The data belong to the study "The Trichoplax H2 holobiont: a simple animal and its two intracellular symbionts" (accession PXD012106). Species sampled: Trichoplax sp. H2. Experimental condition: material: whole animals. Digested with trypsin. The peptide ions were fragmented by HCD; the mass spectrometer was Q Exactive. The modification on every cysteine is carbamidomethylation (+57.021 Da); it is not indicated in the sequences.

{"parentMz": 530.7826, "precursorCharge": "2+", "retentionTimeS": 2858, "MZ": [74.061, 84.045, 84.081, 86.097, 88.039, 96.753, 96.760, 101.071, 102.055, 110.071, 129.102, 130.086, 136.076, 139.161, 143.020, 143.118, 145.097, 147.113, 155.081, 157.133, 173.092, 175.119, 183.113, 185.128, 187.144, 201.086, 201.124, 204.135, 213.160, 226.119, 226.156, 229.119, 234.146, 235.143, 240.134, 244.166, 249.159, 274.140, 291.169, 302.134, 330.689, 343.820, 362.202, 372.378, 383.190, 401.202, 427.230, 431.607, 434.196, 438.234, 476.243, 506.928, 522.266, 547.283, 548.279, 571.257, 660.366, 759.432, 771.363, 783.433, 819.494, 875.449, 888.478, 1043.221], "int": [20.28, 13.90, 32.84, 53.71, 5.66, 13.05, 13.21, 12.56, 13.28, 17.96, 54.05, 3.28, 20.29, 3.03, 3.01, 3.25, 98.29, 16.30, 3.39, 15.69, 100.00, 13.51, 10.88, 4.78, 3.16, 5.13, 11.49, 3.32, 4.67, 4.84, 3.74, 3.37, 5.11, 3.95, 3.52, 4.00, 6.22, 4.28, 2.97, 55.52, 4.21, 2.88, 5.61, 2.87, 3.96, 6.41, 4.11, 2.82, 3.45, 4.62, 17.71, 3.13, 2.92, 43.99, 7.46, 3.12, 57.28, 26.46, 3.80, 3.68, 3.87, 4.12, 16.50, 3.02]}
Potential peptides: {"TAEVIANQSK": 0.90}
PTMs: none; Elemental formula: C44H77N13O17; Precursor error: -5.1 ppm; Share of listed intensity explained: 79%; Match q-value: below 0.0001; Neutral mass: 1059.551 Da; Residues whose order the peaks leave open: T1-A2
Peak labels:
173.092,b2
145.097,a2
660.366,y6
302.134,b3
129.102,y1-H2O
86.097,imm L/I
547.283,y5
84.081,imm K-NH3
759.432,y7
74.061,a1
476.243,y4
888.478,y8
147.113,y1
157.133,int. IA-CO
84.045,imm E-H2O
102.055,imm E
101.071,imm Q
201.124,int. EV-CO
401.202,b4
362.202,y3
201.086,int. AE
234.146,y2
185.128,int. IA
213.160,int. VI
330.689,y6(2+)
427.230,int. IANQ
383.190,b4-H2O
155.081,b2-H2O
229.119,int. EV
130.086,y1-NH3
522.266,parent-NH3(2+)